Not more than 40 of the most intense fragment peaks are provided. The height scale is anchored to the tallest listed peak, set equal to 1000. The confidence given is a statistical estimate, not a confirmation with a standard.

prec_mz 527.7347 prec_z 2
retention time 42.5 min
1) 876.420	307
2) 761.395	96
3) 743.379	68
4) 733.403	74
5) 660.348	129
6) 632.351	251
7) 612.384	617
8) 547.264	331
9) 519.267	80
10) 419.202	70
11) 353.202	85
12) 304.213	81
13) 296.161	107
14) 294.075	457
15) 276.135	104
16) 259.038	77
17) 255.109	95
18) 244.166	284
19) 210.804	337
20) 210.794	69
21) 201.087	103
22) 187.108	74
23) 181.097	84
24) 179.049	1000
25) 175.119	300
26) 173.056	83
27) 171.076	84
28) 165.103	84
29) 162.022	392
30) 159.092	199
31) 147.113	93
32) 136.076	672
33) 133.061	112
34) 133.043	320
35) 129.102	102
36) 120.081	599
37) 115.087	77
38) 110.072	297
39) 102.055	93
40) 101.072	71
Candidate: DRFQLTDC(+57.02)
Conf.: high, 99%
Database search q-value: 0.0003 | Protein match: Dihydropyrimidinase-related protein 2 (DPYSL2, Q16555) | Neutral mass: 1053.455 Da | Specificity: one end was not made by the enzyme | Stretches of unproven order: D1-F3
Peak assignments:
179.049: y1
294.075: y2
419.202: b3
547.264: b4
660.348: b5
761.395: b6
876.420: b7
255.109: b2-NH3
743.379: b6-H2O
519.267: a4
632.351: a5
733.403: a6
101.072: imm. Q
120.081: imm. F
133.043: imm. C(cam)

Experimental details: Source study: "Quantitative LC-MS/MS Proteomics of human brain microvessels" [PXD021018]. Organism of origin: Homo sapiens. Experimental condition: material: brain microvessels; extract: tryptic peptides (FASP). Digestion: trypsin. The mass spectrometer used was Q Exactive HF, with HCD as the fragmentation method.